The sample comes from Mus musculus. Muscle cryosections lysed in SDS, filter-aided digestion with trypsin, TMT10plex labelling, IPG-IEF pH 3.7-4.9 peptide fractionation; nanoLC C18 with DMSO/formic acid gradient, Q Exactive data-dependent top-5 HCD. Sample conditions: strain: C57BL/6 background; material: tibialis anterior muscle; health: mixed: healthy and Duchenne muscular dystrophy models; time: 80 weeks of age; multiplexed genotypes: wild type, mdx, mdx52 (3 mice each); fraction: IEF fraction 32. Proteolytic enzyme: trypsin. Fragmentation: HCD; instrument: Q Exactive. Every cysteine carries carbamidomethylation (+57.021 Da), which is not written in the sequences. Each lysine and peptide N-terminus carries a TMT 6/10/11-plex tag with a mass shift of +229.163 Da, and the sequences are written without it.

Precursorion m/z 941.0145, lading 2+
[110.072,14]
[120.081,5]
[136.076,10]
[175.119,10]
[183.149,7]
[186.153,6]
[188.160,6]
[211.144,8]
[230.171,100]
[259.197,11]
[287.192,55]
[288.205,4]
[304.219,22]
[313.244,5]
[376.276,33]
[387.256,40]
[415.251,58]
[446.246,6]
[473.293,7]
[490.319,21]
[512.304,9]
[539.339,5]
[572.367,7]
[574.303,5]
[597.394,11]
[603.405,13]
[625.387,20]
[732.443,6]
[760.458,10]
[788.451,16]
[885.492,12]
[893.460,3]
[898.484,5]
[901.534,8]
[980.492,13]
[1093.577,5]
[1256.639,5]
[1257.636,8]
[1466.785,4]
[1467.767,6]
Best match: no peptide assigned
Observed mass: 1880.014 Da